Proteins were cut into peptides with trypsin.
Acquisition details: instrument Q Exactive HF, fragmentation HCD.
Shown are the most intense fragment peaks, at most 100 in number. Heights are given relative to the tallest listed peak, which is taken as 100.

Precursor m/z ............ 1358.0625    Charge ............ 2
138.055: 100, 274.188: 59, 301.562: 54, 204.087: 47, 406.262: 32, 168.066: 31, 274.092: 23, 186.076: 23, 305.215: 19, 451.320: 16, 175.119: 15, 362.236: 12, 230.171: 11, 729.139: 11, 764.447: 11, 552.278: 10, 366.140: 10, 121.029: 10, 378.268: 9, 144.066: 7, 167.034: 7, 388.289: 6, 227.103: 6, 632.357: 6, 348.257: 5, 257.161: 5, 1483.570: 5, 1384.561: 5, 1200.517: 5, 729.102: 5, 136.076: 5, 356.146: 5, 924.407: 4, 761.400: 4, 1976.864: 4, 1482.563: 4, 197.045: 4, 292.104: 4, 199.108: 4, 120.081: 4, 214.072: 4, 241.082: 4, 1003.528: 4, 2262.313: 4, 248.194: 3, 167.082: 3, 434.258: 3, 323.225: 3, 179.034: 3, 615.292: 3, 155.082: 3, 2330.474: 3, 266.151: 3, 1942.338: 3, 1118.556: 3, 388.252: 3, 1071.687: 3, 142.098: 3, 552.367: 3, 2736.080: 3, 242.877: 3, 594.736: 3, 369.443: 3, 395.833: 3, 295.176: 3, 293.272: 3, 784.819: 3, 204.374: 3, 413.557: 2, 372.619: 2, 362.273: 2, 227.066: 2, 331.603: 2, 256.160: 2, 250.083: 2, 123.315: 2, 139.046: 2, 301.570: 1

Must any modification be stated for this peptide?
Yep: a TMTpro tag on the N-terminus and phosphorylation on S9.

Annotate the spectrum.
immonium F 120.081, immonium Y 136.076, y(1) 175.119, y(2)-NH3 257.161, y(2) 274.188, whole tag 305.215, int. PEE 356.146, a(1) 378.268, b(1) 406.262, y(4) 552.278, b(3) 632.357, b(4) 761.400, y(7) 924.407, b(6) 1003.528, b(7) 1118.556, y(9) 1200.517, y(11)-H3PO4 1384.561

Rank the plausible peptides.
(+304.21)-TPEELEDDS(+79.97)DFEQEDYDVR
Chance of being right: 0.99

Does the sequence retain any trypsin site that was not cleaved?
There are none.

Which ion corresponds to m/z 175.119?
m/z 175.119 corresponds to y(1), i.e. the last residue (R), charge 1+.